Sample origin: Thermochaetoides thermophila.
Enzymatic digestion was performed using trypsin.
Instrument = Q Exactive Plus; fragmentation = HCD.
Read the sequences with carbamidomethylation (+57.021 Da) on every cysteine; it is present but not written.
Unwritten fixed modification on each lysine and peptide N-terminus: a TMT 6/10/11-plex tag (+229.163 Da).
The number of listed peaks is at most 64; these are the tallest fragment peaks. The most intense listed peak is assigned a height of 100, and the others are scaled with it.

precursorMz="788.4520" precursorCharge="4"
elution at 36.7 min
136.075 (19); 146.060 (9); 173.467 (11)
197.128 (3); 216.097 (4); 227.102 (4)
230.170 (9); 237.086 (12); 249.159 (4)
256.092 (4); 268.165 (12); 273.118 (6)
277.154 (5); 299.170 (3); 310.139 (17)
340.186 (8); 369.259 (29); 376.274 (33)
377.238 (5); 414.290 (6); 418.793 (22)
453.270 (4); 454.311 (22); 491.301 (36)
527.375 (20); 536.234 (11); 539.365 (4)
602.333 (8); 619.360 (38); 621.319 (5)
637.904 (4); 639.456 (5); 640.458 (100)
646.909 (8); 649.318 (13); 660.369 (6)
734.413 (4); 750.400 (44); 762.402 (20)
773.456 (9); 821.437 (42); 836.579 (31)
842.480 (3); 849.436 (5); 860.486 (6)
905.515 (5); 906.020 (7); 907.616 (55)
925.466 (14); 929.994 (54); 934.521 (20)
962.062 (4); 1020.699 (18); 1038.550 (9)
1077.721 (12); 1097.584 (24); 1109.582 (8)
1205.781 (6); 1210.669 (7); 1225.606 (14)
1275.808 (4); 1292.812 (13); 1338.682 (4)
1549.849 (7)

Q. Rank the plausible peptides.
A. IALLPVALGQSPPDPELIYLAMQDK
Reliability: high, 99%
Alternatives: none

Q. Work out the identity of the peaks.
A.
| m/z | ion |
|---|---|
| 640.458 | b4 |
| 907.616 | b7 |
| 929.994 | y14++ |
| 750.400 | y4 |
| 821.437 | y5 |
| 619.360 | y3 |
| 491.301 | y2 |
| 376.274 | y1 |
| 836.579 | b6 |
| 1097.584 | y7 |
| 934.521 | y6 |
| 527.375 | b3 |
| 136.075 | imm. Y |
| 1020.699 | b8 |
| 310.139 | PPD internal |
| 649.318 | PPDPEL internal |
| 1292.812 | b11 |
| 1077.721 | b9 |
| 268.165 | PVA internal |
| 536.234 | PPDPE internal |
| 230.170 | whole tag |
| 602.333 | y3-NH3 |
| 340.186 | PEL internal |
| 1210.669 | y8 |
| 1549.849 | y11 |
| 1205.781 | b10 |
| 414.290 | b2 |
| 273.118 | GQS internal |
| 277.154 | IY internal |
| 227.102 | PE internal |
| 249.159 | IY-CO internal |
| 453.270 | PELI internal |
| 216.097 | QS internal |
| 197.128 | PV internal |
| 299.170 | LGQ internal |

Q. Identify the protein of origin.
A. Homoserine kinase (CTHT_0062710, G0SE72, Chaetomium thermophilum), residues 250 to 274.

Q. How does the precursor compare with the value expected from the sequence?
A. The calculated m/z is 788.4527, so the error is -0.9 ppm.